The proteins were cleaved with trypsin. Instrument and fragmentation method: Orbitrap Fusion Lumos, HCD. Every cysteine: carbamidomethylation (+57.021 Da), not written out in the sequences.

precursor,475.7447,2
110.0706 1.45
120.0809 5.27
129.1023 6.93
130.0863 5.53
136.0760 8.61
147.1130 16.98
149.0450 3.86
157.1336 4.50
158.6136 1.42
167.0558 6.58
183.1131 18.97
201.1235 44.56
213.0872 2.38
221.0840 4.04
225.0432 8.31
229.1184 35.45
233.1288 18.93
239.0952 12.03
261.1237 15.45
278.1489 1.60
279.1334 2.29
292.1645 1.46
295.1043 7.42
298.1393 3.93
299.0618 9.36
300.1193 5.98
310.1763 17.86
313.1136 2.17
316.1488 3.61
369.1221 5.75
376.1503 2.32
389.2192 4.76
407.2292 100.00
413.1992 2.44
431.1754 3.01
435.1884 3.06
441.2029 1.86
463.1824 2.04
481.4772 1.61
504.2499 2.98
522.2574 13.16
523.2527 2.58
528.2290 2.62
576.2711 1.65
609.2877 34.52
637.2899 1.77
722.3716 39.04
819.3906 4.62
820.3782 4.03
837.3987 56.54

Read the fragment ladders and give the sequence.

Neutral precursor mass: 949.475 Da, from m/z 475.7447 at charge 2+.

y series, C-terminal end first, starting from the mass of water plus a proton (19.018):
y1 147.1130: +128.0952 = K
y2 310.1763: +163.0633 = Y
y3 407.2292: +97.0529 = P
y4 522.2574: +115.0282 = D
y5 609.2877: +87.0303 = S
y6 722.3716: +113.0839 = L/I
y7 837.3987: +115.0271 = D
Delta mass, final y ion to intact peptide (MH+): 113.08 = L/I

Matched peptide: LDISDPYK. Calculated mass: 949.476 Da. Caveat: nothing in these steps tells L from I.

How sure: 99%
Annotation: y1-H2O (129.1023), y1-NH3 (130.0863), Y immonium (136.0760), y1 (147.1130), a2 (201.1235), internal-DP (213.0872), b2 (229.1184), internal-PY-CO (233.1288), internal-PY (261.1237), y2-H2O (292.1645), internal-DIS-H2O (298.1393), internal-SDP (300.1193), y2 (310.1763), internal-DIS (316.1488), internal-DPY (376.1503), y3-H2O (389.2192), y3 (407.2292), internal-DISD (431.1754), internal-SDPY (463.1824), y4-H2O (504.2499), y4 (522.2574), y5 (609.2877), y6 (722.3716), y7-H2O (819.3906), y7-NH3 (820.3782), y7 (837.3987)